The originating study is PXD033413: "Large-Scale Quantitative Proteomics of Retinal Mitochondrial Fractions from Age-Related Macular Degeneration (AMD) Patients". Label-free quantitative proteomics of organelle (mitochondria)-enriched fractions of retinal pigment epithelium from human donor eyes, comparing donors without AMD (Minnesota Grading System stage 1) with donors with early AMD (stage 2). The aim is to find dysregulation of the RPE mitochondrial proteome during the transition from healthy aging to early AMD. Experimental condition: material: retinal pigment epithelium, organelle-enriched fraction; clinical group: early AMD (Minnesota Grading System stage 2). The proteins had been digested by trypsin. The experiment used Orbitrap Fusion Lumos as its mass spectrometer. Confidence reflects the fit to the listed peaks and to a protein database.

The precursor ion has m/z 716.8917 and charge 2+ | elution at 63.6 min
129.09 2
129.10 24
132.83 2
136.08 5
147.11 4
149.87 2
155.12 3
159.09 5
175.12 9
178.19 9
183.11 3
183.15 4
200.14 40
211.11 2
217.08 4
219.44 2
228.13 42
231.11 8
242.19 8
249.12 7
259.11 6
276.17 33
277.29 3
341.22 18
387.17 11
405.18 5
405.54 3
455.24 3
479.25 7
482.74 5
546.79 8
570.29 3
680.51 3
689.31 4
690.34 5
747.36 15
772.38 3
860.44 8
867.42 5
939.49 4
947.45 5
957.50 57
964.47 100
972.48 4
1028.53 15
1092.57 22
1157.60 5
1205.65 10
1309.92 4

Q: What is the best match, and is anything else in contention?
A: NLIKPFLSEDTR (prob. 0.99)

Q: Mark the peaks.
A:
  964.47 y(8)
  228.13 b(2)
  200.14 a(2)
  276.17 y(2)
  1092.57 y(9)
  341.22 b(3)
  1205.65 y(10)
  175.12 y(1)
  242.19 int(IK)
  546.79 y(9)^2+
  867.42 y(7)
  947.45 y(8)-NH3
  482.74 y(8)^2+
  689.31 int(PFLSED)
  217.08 int(SE)
  211.11 b(2)-NH3

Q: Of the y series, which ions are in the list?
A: y1, y2, y7, y8, y9 and y10.